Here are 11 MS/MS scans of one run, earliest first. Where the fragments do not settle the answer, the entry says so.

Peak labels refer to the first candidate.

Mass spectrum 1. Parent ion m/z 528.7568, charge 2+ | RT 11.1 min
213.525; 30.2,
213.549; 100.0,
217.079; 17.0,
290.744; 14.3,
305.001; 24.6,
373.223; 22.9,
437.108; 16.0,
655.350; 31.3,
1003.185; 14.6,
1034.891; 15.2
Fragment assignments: b2 (217.079), y3 (373.223), y6 (655.350)
Proposed sequence: SEGQGPQPTR, 90%
Residues whose order the peaks leave open: S1-E2, G3-Q4, G5-Q7, P8-R10

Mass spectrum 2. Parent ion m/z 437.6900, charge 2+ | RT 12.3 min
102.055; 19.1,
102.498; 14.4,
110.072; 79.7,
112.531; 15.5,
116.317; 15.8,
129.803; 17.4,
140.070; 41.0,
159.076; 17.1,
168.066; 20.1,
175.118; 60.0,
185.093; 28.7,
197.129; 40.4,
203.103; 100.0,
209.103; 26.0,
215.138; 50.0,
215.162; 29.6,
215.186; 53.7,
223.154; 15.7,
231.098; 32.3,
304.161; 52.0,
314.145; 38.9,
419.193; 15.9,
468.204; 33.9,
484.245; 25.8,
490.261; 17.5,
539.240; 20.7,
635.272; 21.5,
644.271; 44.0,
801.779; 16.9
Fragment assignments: immonium E (102.055), immonium H (110.072), y2-H2O (159.076), a2 (203.103), b2 (231.098), y3 (314.145), int(C(cam)GLH) (468.204), y5 (484.245), y6 (644.271)
Proposed sequence: TEC(cam)GLHAS, 90%
Residues whose order the peaks leave open: T1-E2, G4-L5, H6-S8

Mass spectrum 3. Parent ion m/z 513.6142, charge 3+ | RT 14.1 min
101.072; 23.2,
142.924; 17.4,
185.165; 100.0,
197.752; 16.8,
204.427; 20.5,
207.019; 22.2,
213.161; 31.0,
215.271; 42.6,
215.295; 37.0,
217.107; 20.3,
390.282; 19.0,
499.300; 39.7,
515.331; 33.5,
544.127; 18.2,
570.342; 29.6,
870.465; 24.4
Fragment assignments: immonium Q (101.072), a2 (185.165), b2 (213.161), y4 (499.300), y5 (570.342), y8 (870.465)
Proposed sequence: LVEQAQGDKAPVQR, 90%
Residues whose order the peaks leave open: L1-V2, E3-Q6, G7-K9, P11-R14

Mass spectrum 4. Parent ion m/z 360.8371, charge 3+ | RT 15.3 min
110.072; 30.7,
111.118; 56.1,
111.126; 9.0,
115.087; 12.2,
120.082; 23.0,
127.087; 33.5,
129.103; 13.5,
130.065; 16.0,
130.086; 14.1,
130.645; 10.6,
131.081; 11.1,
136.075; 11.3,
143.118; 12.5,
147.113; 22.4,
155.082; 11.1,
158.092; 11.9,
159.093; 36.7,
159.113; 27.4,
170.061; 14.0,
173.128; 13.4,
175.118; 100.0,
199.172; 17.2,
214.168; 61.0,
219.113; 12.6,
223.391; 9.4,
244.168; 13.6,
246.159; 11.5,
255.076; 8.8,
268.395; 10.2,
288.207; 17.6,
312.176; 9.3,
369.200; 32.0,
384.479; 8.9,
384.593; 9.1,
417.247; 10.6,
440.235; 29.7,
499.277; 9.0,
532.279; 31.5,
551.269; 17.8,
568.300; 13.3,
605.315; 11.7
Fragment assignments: immonium H (110.072), a2 (127.087), b2 (155.082), y1-NH3 (158.092), immonium W (159.093), y1 (175.118), y2 (312.176), y3 (369.200), y4 (440.235), y5-NH3 (551.269), y5 (568.300)
Proposed sequence: GPGDWQAGHR, 99%
Residues whose order the peaks leave open: G1-P2, G3-W5

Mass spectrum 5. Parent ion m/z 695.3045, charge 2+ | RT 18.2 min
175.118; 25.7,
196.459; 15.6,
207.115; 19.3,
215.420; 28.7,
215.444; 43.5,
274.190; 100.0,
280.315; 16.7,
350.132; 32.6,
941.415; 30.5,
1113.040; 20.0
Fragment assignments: y1 (175.118), a2 (207.115), y2 (274.190), b3 (350.132), y8 (941.415)
Proposed sequence: AYDVGNHEDDVR, 90%
Residues whose order the peaks leave open: A1-D3, G5-D10

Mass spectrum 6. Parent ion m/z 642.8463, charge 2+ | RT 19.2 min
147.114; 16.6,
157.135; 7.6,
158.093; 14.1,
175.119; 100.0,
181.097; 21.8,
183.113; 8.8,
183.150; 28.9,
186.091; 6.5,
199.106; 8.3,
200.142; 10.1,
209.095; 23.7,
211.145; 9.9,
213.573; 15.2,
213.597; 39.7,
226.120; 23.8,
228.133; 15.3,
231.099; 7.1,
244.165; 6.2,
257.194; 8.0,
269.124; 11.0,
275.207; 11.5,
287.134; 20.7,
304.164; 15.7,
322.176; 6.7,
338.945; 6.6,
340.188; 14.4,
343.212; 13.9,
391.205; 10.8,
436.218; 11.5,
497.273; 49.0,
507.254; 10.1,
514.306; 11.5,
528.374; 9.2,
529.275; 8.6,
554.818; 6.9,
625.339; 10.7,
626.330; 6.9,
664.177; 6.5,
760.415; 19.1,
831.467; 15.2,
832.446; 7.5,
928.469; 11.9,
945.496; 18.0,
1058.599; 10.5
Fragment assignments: y1 (147.114), a2 (199.106), b2-H2O (209.095), y2 (275.207), b3-H2O (322.176), b3 (340.188), b4-H2O (436.218), b5-H2O (507.254), y6 (760.415), y7 (831.467), y8-NH3 (928.469), y8 (945.496), y9 (1058.599)
Proposed sequence: EPLNANEELKK, 99%
Residues whose order the peaks leave open: E1-P2, N6-L9

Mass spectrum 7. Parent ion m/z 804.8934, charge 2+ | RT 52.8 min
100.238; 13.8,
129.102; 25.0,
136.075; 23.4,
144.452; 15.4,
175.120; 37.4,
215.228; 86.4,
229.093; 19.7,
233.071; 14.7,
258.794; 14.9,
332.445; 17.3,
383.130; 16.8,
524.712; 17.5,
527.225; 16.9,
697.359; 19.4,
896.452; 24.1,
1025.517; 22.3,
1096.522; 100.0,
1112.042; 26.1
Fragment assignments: immonium Y (136.075), y1 (175.120), b4-NH3 (383.130), y7 (896.452), y8 (1025.517)
Proposed sequence: GNNNIAESIYVQMR, 60%

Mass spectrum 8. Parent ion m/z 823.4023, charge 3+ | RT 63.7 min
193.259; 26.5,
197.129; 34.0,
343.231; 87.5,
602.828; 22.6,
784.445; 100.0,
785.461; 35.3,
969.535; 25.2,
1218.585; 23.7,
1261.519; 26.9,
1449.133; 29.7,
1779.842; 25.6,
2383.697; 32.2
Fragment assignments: int(VP) (197.129), y3 (343.231), y8 (784.445), y10 (969.535)
Proposed sequence: FLSQNMMAAEQFTGQPGSTVPVK, 60%

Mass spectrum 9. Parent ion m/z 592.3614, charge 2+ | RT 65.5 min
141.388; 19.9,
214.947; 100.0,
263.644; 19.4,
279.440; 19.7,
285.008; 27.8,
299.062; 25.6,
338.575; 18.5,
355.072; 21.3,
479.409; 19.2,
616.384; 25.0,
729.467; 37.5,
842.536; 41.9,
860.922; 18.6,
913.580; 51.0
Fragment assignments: y5 (616.384), y6 (729.467), y7 (842.536), y8 (913.580)
Proposed sequence: GGGVALLLTNIR, 90%
Residues whose order the peaks leave open: G1-V4, L8-R12

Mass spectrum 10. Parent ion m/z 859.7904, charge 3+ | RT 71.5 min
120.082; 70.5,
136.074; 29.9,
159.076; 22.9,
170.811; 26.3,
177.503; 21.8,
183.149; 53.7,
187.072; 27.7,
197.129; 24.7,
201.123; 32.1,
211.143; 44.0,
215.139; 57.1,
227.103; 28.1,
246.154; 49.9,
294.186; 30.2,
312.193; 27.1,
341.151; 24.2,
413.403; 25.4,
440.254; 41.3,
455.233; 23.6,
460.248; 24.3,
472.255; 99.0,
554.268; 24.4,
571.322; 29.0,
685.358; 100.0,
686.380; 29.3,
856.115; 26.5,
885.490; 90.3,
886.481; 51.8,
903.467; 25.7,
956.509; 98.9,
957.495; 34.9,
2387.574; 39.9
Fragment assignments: immonium Y (136.074), int(AS) (159.076), int(PI-CO) (183.149), b2-H2O (197.129), int(SI) (201.123), int(PI) (211.143), b2 (215.139), int(PE) (227.103), y2 (246.154), int(TPI) (312.193), y4-NH3 (455.233), y4 (472.255), y5 (571.322), y6 (685.358), y8 (885.490), y9 (956.509)
Proposed sequence: ITIDYYGAATPITQLASINVPEAR, 90%
Residues whose order the peaks leave open: I1-T2, I3-L15, S17-I18, P21-E22, A23-R24

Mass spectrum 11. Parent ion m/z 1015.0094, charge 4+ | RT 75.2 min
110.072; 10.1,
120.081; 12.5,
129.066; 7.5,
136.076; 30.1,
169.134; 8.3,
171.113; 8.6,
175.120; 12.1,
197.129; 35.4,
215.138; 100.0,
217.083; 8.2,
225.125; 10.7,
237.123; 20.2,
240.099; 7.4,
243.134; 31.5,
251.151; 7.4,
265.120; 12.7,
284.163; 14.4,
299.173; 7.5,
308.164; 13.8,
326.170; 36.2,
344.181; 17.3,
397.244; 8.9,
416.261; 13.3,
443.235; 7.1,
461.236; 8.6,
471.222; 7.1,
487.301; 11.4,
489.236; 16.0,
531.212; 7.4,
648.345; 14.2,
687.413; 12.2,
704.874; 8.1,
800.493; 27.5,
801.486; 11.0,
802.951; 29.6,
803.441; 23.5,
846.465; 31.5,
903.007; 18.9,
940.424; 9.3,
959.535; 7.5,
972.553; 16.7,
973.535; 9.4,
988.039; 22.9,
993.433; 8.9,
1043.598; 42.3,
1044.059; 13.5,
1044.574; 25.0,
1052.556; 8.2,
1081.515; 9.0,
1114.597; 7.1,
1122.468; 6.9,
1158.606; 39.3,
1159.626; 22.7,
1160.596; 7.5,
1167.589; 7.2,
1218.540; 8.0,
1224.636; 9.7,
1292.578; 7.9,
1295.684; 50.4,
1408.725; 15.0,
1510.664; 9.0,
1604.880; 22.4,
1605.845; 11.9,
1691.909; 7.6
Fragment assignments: immonium H (110.072), immonium F (120.081), int(AG) (129.066), immonium Y (136.076), int(PV-CO) (169.134), int(LG) (171.113), y1 (175.120), int(PV) (197.129), a2 (215.138), int(DT) (217.083), b2-H2O (225.125), int(TY-CO) (237.123), b2 (243.134), int(HL) (251.151), int(TY) (265.120), int(SPV) (284.163), int(QGL) (299.173), b3-H2O (326.170), b3 (344.181), int(LSPV) (397.244), y4 (416.261), y5 (487.301), b4-H2O (489.236), y13(2+) (648.345), y7 (687.413), y14(2+) (704.874), y8 (800.493), y16(2+) (802.951), y17(2+) (846.465), y18(2+) (903.007), y19(2+) (959.535), y10 (972.553), y20(2+) (988.039), y11 (1043.598), b9 (1122.468), y12 (1158.606), y24(2+) (1224.636), b11 (1292.578), y13 (1295.684), b13 (1510.664), y16 (1604.880), y17 (1691.909)
Proposed sequence: EITYYDAEHLGFAVDTEQGLLSPVIHDAGDLSLAGLAR, 99%
Residues whose order the peaks leave open: E1-I2, Y4-H9, L10-G11, F12-A13, D15-Q18, P23-V24, G29-D30, S32-L33, G35-A37

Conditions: The analysed material came from Mycobacterium tuberculosis. Recorded for this sample: material: cells; medium: Middlebrook 7H9 with OADC; extract: whole-cell lysate, in-gel trypsin digest. The digesting enzyme was trypsin. Analysis was carried out on Q Exactive.